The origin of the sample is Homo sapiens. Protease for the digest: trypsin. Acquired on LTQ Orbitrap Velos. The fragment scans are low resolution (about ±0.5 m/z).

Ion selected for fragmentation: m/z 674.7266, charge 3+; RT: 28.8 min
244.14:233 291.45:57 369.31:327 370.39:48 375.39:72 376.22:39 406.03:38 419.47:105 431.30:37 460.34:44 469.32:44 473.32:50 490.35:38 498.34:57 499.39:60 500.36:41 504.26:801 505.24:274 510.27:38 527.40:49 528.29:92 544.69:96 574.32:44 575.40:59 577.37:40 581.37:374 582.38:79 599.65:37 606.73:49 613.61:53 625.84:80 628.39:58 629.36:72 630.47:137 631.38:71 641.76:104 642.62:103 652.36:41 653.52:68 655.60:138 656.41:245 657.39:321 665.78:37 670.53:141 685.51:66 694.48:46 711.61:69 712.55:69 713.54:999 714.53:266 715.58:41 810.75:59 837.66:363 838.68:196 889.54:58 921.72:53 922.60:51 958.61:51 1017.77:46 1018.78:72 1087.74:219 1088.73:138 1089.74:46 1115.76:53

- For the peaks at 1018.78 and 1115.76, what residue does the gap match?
  Spacing 96.98 -> proline (P), residue mass 97.05.

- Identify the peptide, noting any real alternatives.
  [+144.1021]-K[+144.1021]GPAAPPPT[+79.9663]PVK[+144.1021]PPR
Match confidence: 0.99

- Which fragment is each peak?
  713.54 (b(5)), 837.66 (y(6)), 369.31 (y(3)), 714.53 (b(5) M+1), 1087.74 (b(9)-H3PO4), 838.68 (y(6) M+1), 1088.73 (b(9)-H3PO4 M+1), 655.60 (y(10)++), 419.47 (y(6)++), 544.69 (b(9)-H3PO4++), 1018.78 (y(7)), 685.51 (a(5)), 810.75 (b(6)), 1115.76 (y(8)), 370.39 (y(3) M+1), 1017.77 (y(8)-H3PO4)

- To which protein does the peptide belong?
  Caveolae-associated protein 3 (CAVIN3, Q969G5), residues 197 to 211.

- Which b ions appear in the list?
  b5 and b6.

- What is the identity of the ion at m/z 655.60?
  What appears at m/z 655.60 is y(10)++, namely the last 10 residues (PPPTPVKPPR), charge 2+.

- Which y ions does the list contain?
  y3, y6, y7, y8 and y10.